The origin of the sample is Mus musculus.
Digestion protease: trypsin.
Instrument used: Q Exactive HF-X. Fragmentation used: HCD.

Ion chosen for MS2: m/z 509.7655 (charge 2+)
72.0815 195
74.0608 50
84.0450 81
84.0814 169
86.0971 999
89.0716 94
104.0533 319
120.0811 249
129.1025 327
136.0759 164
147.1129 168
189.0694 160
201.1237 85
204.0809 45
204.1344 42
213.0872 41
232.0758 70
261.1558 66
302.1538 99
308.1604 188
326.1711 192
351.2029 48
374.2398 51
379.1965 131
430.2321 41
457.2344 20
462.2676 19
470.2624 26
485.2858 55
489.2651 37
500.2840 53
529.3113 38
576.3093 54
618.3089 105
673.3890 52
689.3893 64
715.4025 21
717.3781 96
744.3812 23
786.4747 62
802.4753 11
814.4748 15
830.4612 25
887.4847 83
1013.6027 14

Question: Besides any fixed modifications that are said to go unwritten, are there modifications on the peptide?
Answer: Negative.

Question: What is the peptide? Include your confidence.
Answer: MGLVEDLNK
Estimated probability: 99%

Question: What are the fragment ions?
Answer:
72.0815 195 immonium V
74.0608 50 unknown
84.0450 81 immonium E-H2O
84.0814 169 immonium K-NH3
86.0971 999 immonium L/I
89.0716 94 unknown
104.0533 319 immonium M
120.0811 249 unknown
129.1025 327 y1-H2O+
136.0759 164 unknown
147.1129 168 y1+
189.0694 160 b2+
201.1237 85 unknown
204.0809 45 unknown
204.1344 42 unknown
213.0872 41 unknown
232.0758 70 unknown
261.1558 66 y2+
302.1538 99 b3+
308.1604 188 unknown
326.1711 192 unknown
351.2029 48 unknown
374.2398 51 y3+
379.1965 131 unknown
430.2321 41 unknown
457.2344 20 unknown
462.2676 19 unknown
470.2624 26 unknown
485.2858 55 unknown
489.2651 37 y4+
500.2840 53 unknown
529.3113 38 unknown
576.3093 54 unknown
618.3089 105 y5+
673.3890 52 unknown
689.3893 64 unknown
715.4025 21 unknown
717.3781 96 y6+
744.3812 23 unknown
786.4747 62 unknown
802.4753 11 unknown
814.4748 15 unknown
830.4612 25 y7+
887.4847 83 y8+
1013.6027 14 unknown

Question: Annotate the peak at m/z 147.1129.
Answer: m/z 147.1129: y1+, the last residue (K), charge 1+.

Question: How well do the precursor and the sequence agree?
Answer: Referenced to the computed m/z of 509.7655, the error is 0.0 ppm.